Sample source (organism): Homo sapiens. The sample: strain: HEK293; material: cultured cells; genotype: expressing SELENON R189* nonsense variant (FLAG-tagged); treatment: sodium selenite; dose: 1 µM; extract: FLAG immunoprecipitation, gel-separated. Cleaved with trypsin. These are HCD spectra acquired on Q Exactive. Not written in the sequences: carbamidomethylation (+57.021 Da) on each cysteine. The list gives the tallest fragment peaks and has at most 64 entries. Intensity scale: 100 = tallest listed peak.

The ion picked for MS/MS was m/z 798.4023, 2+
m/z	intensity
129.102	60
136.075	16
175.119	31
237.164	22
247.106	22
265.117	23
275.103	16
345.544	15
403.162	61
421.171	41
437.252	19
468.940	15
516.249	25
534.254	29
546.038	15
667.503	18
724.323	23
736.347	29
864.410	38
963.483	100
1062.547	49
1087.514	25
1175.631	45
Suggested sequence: EYQLVVQTTTEER
Probability correct: 0.99
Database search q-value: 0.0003 | Measured neutral mass: 1594.790 Da | Residues whose order the peaks leave open: E1-Q3, T10-E12
Ions assigned:
129.102	60	unassigned
136.075	16	immonium Y
175.119	31	y1
237.164	22	unassigned
247.106	22	unassigned
265.117	23	a2
275.103	16	b2-18
345.544	15	unassigned
403.162	61	b3-18
421.171	41	b3
437.252	19	unassigned
468.940	15	unassigned
516.249	25	b4-18
534.254	29	b4
546.038	15	unassigned
667.503	18	unassigned
724.323	23	unassigned
736.347	29	y6
864.410	38	y7
963.483	100	y8
1062.547	49	b9
1087.514	25	unassigned
1175.631	45	y10